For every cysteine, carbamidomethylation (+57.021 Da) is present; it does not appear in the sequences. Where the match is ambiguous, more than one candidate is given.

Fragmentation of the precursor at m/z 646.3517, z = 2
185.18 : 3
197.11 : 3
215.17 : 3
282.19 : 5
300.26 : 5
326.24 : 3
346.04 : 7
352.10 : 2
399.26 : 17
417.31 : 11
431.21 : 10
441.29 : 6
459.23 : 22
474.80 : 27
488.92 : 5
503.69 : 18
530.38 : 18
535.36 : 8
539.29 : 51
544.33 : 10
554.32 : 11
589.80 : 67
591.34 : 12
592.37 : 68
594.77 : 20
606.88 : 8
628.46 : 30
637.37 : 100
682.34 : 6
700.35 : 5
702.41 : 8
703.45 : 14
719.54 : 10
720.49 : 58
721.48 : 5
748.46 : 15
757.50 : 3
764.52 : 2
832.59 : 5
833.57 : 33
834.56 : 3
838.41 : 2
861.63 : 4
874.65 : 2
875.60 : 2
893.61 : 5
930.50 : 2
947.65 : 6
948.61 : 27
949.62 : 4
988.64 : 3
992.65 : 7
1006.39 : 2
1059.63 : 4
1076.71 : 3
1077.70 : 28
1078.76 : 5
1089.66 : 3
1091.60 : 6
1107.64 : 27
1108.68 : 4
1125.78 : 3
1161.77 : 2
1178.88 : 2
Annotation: 185.18 y1+ +R[+10.0083] | 300.26 y2+ +D | 399.26 y3+ +V | 535.36 y4+ +K[+8.0142] | 592.37 y5+ +G | 720.49 y6+ +Q | 833.57 y7+ +I | 417.31 y7++ | 948.61 y8+ +D | 474.80 y8++ | 1077.70 y9+ +E | 539.29 y9++ | 589.80 y10++ +T | 215.17 b2+ +LT | 459.23 b4+ +ED | 700.35 b6+ +IQ | 757.50 b7+ +G | 893.61 b8+ +K[+8.0142] | 992.65 b9+ +V | 1107.64 b10+ +D | 282.19 y2-H2O+ | 702.41 y6-H2O+ | 703.45 y6-NH3+ | 930.50 y8-H2O+ | 1059.63 y9-H2O+ | 530.38 y9-H2O++ | 197.11 b2-H2O+ | 326.24 b3-H2O+ | 441.29 b4-H2O+ | 554.32 b5-H2O+ | 682.34 b6-H2O+ | 1089.66 b10-H2O+ | 431.21 a4+ | 544.33 a5+ | 637.37 precursor-H2O++ | 721.48 y6+ 13C | 834.56 y7+ 13C | 949.62 y8+ 13C | 1078.76 y9+ 13C | 1108.68 b10+ 13C
Proposed sequence: LTEDIQGK[+8.0142]VDR[+10.0083] - 0.99
Modified residues: a heavy SILAC label on K8 and a heavy SILAC label on R11; Chemical formula: C41[13C]12H92N10[15N]6O20; Matched intensity: 80%; Protein match: UPF0478 protein SAV1739 (SAV1739, Q99TC5); Location: 65-75

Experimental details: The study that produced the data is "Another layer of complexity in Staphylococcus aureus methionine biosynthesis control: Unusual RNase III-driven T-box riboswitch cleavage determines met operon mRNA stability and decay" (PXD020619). The sample originates from Staphylococcus aureus subsp. aureus str. Newman. Sample conditions: strain: Newman; material: cells; medium: chemically defined medium without methionine; treatment: methionine addition after methionine deprivation; dose: 10 mM methionine. Digestion was done with trypsin. MS2 resolution: low (0.5 m/z tolerance).